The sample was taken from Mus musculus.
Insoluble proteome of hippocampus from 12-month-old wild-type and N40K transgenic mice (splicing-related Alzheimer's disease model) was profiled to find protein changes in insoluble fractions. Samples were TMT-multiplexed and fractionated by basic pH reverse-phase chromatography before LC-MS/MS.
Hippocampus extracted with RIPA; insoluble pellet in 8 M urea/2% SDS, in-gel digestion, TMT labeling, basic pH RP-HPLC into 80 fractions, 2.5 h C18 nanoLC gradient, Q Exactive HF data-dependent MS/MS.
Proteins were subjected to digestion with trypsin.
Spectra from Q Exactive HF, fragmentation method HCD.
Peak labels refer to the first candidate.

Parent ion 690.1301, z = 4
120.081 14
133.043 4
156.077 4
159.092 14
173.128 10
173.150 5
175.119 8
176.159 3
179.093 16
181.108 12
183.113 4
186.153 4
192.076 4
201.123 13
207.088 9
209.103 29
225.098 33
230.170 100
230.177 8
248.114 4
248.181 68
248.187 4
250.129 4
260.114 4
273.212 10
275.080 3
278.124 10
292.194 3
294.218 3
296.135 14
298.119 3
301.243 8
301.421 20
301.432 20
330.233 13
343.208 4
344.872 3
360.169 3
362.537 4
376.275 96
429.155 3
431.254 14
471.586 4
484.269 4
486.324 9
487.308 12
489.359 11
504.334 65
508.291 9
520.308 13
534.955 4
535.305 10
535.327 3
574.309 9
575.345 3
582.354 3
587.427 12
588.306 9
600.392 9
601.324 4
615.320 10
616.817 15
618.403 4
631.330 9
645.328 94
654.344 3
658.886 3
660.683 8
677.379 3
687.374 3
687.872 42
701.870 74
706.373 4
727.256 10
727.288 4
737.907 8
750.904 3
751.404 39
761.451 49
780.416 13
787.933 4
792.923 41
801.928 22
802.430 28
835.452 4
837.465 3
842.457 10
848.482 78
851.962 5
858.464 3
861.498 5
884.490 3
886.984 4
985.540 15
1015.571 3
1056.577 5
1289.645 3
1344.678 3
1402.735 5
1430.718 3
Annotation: 133.043 is immonium C(cam); 159.092 is immonium W; 173.128 is internal-VT-CO; 181.108 is internal-AH-CO; 183.113 is internal-VT-H2O; 201.123 is internal-VT; 207.088 is internal-HS-H2O; 209.103 is internal-AH; 225.098 is internal-HS; 230.170 is whole tag; 275.080 is internal-C(cam)GG; 278.124 is internal-AHS-H2O; 294.218 is b1²⁺; 296.135 is internal-AHS; 376.275 is y1; 429.155 is internal-PGC(cam)GG; 431.254 is b4²⁺; 484.269 is y6-H2O²⁺; 486.324 is y2-H2O; 487.308 is y2-NH3; 504.334 is y2; 508.291 is b6²⁺; 587.427 is b1; 588.306 is b7²⁺; 616.817 is b8²⁺; 645.328 is b9²⁺; 701.870 is b10²⁺; 751.404 is b11²⁺; 761.451 is y4; 792.923 is b12-H2O²⁺; 801.928 is b12²⁺; 802.430 is b12²⁺ 13C; 842.457 is b13-H2O²⁺; 848.482 is y5; 861.498 is b4; 886.984 is b14²⁺; 985.540 is y6; 1015.571 is b6; 1056.577 is y7; 1289.645 is b9; 1402.735 is b10
Suggested sequence: (tmt)-K(tmt)C(cam)GGPGC(cam)GGLVTVAHSAWQK(tmt)
Certainty: 99%
Formula: C112[13C]12H200N31[15N]3O32S2 | Backbone bonds with an ion: 15 of 19 | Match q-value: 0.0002 | Neutral mass: 2756.491 Da